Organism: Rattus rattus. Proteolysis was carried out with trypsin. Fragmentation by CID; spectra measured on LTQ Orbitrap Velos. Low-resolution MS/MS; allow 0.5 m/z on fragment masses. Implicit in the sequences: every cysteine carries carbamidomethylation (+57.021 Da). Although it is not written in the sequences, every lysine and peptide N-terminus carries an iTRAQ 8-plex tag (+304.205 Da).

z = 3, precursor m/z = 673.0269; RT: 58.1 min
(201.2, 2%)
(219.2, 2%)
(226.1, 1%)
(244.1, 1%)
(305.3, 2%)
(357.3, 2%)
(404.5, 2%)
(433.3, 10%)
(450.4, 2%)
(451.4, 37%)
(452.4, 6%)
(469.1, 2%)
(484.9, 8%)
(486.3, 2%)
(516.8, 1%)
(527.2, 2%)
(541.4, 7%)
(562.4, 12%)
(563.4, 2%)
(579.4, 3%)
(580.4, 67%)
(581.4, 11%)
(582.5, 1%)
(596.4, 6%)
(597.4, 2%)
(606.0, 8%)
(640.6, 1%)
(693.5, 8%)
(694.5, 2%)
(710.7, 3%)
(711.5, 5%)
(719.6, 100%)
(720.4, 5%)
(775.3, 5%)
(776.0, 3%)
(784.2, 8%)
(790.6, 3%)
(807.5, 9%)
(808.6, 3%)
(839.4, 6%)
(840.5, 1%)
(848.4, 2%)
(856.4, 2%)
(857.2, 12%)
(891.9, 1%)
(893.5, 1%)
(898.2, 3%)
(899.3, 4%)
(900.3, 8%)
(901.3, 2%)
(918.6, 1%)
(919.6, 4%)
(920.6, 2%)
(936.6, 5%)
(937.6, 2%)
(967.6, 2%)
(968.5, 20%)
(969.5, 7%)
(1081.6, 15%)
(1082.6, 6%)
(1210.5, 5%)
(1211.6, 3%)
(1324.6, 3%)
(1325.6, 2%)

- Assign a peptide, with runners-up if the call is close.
  1. QYDQEIENLEK, 99%

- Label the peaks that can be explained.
  y1 = 451.4, y2 = 580.4, y3 = 693.5, y4 = 807.5, y5 = 936.6, y5 2+ = 469.1, b1 = 433.3, b2 = 596.4, b4 = 839.4, b5 = 968.5, b5 2+ = 484.9, b6 = 1081.6, b6 2+ = 541.4, b7 = 1210.5, b7 2+ = 606.0, b8 = 1324.6, b9 2+ = 719.6, y2-H2O = 562.4, y4-NH3 = 790.6, y5-NH3 = 919.6, b2-NH3 = 579.4, y1 13C = 452.4, y2-H2O 13C = 563.4, y2 13C = 581.4, b2 13C = 597.4, y3 13C = 694.5, y4 13C = 808.6, b4 13C = 840.5, y5-NH3 13C = 920.6, y5 13C = 937.6, b5 13C = 969.5, b6 13C = 1082.6, b7 13C = 1211.6, b8 13C = 1325.6

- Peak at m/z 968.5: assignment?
  At m/z 968.5 the ion is b5, which denotes the first 5 residues (QYDQE), charge 1+.